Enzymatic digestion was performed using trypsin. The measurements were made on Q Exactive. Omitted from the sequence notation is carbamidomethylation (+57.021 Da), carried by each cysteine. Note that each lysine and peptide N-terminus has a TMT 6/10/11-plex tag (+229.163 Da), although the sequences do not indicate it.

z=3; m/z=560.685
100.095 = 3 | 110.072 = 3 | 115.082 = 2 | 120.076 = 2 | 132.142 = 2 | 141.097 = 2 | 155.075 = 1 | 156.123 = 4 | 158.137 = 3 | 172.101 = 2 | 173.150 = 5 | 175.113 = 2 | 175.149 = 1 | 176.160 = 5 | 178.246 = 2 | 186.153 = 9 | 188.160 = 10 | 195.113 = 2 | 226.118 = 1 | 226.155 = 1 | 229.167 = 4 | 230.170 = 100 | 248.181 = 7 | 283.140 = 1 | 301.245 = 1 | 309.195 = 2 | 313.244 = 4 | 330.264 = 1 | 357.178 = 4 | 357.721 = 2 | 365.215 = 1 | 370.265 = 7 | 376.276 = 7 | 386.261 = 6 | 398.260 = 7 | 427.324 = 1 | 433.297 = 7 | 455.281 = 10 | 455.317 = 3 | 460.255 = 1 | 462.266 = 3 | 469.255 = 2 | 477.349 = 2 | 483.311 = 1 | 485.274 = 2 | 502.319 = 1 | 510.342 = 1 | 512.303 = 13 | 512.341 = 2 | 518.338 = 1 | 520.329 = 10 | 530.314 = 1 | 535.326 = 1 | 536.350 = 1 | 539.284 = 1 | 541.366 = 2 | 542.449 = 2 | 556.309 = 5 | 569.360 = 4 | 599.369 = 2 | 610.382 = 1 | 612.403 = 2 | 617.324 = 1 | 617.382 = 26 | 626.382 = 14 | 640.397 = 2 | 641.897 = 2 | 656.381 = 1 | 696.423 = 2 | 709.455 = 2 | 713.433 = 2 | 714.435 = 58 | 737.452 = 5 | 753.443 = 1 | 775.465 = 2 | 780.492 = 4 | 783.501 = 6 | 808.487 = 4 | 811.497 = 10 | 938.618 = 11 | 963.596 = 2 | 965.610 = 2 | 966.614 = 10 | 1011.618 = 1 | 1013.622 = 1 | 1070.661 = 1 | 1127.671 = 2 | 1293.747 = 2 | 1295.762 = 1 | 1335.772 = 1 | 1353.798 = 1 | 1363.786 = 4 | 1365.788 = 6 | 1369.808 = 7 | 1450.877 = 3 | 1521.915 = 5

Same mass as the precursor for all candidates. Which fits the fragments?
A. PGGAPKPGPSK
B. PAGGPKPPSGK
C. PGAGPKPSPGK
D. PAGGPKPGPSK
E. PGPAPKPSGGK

B
Ion matches (b and y): 8 for A, 13 for B, 10 for C, 11 for D and 2 for E.

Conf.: near certain, 99%
Peak assignments: y1 +K (376.276), y2 +G (433.297), y3 +S (520.329), y4 +P (617.382), y4^2 (309.195), y5 +P (714.435), y5^2 (357.721), y6^2 +K (536.350), y9^2 +GGP (641.897), b2 +PA (398.260), b3 +G (455.281), b4 +G (512.303), b6 +PK (966.614), y3-H2O (502.319), y4-H2O (599.369), y5-H2O (696.423), a2 (370.265), a6 (938.618), AGGP internal (283.140), GPK internal (512.341), GGPK internal (569.360), intact tag (230.170)